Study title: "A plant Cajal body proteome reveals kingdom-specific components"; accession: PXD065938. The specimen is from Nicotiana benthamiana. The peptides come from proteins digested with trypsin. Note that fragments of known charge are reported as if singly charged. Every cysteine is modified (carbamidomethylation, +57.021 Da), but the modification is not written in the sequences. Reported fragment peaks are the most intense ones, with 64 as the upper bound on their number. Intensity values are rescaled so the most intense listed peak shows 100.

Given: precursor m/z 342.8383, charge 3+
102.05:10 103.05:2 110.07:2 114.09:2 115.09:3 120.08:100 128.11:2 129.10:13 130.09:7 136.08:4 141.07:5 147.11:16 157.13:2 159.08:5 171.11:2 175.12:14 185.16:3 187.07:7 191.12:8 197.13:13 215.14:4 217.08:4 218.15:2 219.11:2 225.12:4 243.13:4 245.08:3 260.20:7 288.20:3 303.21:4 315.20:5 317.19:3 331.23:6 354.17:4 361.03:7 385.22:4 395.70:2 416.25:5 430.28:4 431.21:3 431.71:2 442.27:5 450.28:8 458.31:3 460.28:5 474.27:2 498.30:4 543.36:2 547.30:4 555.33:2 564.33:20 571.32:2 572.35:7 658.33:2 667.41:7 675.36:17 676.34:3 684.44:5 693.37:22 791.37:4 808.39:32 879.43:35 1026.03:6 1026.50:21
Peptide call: FADENFKR, almost certain
Modified residues: none | Elemental formula: C46H67N13O14 | Monoisotopic mass: 1025.4930 Da | Precursor error: +0.0 ppm | Matched intensity: 64% | Bond coverage: 7 of 7 | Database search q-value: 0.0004 | Measured neutral mass: 1025.493 Da | Order taken from the database: none
Peak assignments:
102.05,imm(E)
120.08,imm(F)
159.08,internal-AD-CO
175.12,y1
187.07,internal-AD
191.12,a2
217.08,internal-DE-CO
219.11,b2
245.08,internal-DE
303.21,y2
395.70,y6-H2O++
431.21,y7-H2O++
431.71,y7-NH3++
450.28,y3
547.30,y4-NH3
564.33,y4
675.36,y5-H2O
676.34,y5-NH3
693.37,y5
791.37,y6-NH3
808.39,y6
879.43,y7
1026.50,parent